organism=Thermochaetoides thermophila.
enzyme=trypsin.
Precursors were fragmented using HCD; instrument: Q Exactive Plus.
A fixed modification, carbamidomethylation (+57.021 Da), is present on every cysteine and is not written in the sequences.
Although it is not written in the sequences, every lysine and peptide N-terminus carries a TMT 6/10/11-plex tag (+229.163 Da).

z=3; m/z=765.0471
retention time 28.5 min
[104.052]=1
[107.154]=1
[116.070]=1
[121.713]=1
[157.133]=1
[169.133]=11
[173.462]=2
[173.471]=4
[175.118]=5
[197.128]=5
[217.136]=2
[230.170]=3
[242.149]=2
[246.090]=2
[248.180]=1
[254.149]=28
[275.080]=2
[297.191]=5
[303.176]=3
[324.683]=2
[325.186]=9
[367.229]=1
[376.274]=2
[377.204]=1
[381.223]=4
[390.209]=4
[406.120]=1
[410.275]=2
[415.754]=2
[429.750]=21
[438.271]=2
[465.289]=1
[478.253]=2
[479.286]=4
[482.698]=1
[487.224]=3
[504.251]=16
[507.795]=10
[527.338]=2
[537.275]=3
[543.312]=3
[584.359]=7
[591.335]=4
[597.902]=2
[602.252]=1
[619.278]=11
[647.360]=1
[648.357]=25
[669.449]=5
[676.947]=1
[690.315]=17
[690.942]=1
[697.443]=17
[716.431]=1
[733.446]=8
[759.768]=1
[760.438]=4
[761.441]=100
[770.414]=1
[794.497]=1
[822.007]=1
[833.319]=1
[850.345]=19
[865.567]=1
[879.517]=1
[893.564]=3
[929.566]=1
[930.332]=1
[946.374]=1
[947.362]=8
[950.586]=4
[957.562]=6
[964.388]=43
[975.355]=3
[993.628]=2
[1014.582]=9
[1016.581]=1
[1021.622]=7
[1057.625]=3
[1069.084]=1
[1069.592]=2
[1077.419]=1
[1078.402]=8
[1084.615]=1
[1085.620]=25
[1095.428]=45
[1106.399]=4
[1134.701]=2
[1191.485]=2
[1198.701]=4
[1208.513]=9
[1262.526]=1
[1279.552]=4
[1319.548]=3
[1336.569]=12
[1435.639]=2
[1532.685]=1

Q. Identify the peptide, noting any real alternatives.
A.
1) M[+15.9949]TLGLPVGAIMNCADNSGAR (confidence 0.99)

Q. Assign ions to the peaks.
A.
| m/z | ion |
|---|---|
| 104.052 | immonium M |
| 169.133 | int PV-28 |
| 175.118 | y1 |
| 197.128 | int PV |
| 230.170 | whole tag |
| 242.149 | int GAI |
| 246.090 | int MN |
| 254.149 | int PVG |
| 275.080 | int NC |
| 303.176 | y3 |
| 325.186 | int PVGA |
| 377.204 | b1 |
| 390.209 | y4 |
| 406.120 | int MNC |
| 438.271 | int PVGAI |
| 478.253 | b2 |
| 482.698 | y9(2+) |
| 487.224 | y5-17 |
| 504.251 | y5 |
| 527.338 | b3-64 |
| 584.359 | b4-64 |
| 591.335 | b3 |
| 602.252 | y6-17 |
| 619.278 | y6 |
| 648.357 | b4 |
| 690.315 | y7 |
| 697.443 | b5-64 |
| 733.446 | a5 |
| 761.441 | b5 |
| 794.497 | b6-64 |
| 833.319 | y8-17 |
| 850.345 | y8 |
| 893.564 | b7-64 |
| 929.566 | a7 |
| 946.374 | y9-18 |
| 947.362 | y9-17 |
| 950.586 | b8-64 |
| 957.562 | b7 |
| 964.388 | y9 |
| 1014.582 | b8 |
| 1021.622 | b9-64 |
| 1057.625 | a9 |
| 1077.419 | y10-18 |
| 1078.402 | y10-17 |
| 1085.620 | b9 |
| 1095.428 | y10 |
| 1134.701 | b10-64 |
| 1191.485 | y11-17 |
| 1198.701 | b10 |
| 1208.513 | y11 |
| 1262.526 | y12-17 |
| 1279.552 | y12 |
| 1319.548 | y13-17 |
| 1336.569 | y13 |
| 1435.639 | y14 |
| 1532.685 | y15 |